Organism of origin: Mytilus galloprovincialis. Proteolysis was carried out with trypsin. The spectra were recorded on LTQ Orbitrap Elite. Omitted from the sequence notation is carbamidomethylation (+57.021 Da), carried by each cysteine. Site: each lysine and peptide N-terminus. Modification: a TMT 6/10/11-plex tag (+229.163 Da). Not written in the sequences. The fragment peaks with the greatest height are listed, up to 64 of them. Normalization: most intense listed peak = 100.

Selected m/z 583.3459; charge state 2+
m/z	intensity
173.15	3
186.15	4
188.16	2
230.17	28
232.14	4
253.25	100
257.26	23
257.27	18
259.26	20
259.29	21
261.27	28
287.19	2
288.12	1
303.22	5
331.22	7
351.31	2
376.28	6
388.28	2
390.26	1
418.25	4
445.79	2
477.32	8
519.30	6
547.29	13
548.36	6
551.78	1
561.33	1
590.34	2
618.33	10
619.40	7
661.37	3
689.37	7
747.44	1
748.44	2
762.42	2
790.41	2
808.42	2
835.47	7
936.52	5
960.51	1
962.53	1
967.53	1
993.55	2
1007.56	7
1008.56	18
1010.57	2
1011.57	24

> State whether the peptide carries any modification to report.
None.

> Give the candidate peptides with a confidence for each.
TSEAATK (0.99)

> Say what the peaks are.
{"tag ion": 230.17, "b3": 547.29, "b4": 618.33, "y2": 477.32, "b5": 689.37, "y4": 619.40, "b1": 331.22, "y6": 835.47, "y1": 376.28, "a3": 519.30, "y3": 548.36, "a1": 303.22, "b2": 418.25, "a5": 661.37, "b6": 790.41, "a4": 590.34, "y5": 748.44, "a6": 762.42, "internal SEA": 288.12, "a2": 390.26}

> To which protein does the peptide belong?
Eukaryotic translation initiation factor 3 subunit M (MGAL_10B009980, A0A8B6FAS4), residues 180 to 186.

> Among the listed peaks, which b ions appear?
b1, b2, b3, b4, b5 and b6.

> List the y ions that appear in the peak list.
y1, y2, y3, y4, y5 and y6.

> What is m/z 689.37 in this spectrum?
That's b5 at m/z 689.37, in other words the first 5 residues (TSEAA), charge 1+.